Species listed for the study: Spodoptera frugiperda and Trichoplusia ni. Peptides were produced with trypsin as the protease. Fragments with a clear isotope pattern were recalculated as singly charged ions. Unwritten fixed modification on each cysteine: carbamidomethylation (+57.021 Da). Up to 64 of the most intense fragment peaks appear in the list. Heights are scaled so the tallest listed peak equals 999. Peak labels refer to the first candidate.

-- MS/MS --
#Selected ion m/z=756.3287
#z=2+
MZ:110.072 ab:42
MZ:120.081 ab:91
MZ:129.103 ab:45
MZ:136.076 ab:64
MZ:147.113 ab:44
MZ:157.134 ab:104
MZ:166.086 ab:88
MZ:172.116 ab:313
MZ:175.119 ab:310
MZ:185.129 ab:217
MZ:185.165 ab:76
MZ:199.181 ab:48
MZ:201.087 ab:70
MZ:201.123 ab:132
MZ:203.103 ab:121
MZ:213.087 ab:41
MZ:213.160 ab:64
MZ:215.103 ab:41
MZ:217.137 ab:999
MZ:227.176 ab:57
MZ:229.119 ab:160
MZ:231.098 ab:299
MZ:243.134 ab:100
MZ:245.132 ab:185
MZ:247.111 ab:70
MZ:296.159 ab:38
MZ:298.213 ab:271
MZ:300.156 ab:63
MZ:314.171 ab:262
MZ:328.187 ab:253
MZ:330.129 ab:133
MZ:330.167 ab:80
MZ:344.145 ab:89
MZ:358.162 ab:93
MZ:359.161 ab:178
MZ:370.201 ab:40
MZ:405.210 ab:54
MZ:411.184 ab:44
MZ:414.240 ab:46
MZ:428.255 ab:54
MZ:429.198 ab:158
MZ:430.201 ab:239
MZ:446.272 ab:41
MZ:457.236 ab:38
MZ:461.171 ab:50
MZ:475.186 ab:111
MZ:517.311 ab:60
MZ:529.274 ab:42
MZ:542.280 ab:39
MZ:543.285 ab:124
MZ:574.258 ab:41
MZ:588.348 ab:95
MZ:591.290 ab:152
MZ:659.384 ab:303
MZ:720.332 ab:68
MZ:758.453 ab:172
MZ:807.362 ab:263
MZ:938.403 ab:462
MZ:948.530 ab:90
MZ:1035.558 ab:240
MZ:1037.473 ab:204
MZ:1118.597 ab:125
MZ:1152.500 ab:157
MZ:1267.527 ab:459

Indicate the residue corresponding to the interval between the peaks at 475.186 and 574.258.
The gap comes to 99.072. The residue that fits is valine (V), residue mass 99.068.

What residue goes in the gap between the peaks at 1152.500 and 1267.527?
Difference 115.027, in line with aspartate (D) (residue mass 115.027).

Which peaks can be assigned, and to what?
{"y1 +R": 175.119, "y3 +TE": 405.210, "y4 +W": 591.290, "y5 +E": 720.332, "y6 +S": 807.362, "y7 +M": 938.403, "y8 +V": 1037.473, "y9 +D": 1152.500, "y10 +D": 1267.527, "b2 +MI": 245.132, "b4 +DD": 475.186, "b5 +V": 574.258, "a2": 217.137, "DDV internal": 330.129, "IDD internal": 344.145, "DDVM internal": 461.171}

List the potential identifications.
{"MIDDVMSEWTER": "secure"}

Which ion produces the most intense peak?
m/z 217.137 corresponds to a2, i.e. the first 2 residues (MI), charge 1+, minus CO.

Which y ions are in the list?
y1, y3, y4, y5, y6, y7, y8, y9 and y10.

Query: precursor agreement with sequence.
m/z (calc) = 756.3289; error = -0.2 ppm.